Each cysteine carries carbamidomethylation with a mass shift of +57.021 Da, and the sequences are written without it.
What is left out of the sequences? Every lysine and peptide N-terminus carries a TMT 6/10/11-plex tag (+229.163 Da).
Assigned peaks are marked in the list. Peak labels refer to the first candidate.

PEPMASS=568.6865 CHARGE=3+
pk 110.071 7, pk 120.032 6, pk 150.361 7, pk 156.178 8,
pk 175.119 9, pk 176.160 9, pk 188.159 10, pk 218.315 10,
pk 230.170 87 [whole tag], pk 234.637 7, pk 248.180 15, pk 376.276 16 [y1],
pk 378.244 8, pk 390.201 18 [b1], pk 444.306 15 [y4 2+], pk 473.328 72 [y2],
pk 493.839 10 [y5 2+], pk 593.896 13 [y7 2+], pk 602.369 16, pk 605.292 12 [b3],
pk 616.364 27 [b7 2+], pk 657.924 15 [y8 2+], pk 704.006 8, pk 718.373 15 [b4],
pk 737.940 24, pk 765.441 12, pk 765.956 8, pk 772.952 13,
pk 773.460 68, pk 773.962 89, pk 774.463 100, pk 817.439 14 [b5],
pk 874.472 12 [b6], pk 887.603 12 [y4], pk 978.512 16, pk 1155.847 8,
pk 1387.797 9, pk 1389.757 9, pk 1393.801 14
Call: CQSLVGKPK (0.99)
Chemical formula: C67[13C]12H137N16[15N]3O19S; Monoisotopic mass: 1703.0372 Da; Mass error: +0.2 ppm; Explained intensity: 41%; Bond coverage: 8 of 8; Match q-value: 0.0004; Precursor neutral mass: 1703.038 Da

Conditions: The sample is from Gallus gallus. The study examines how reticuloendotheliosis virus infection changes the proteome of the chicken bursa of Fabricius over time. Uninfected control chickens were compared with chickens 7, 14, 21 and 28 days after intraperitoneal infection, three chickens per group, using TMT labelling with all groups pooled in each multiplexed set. Recorded for this sample: strain: specific-pathogen-free chicken; material: bursa of Fabricius; fraction: 5. Cleaved with trypsin. The peptide ions were fragmented by HCD; the mass spectrometer was Q Exactive Plus.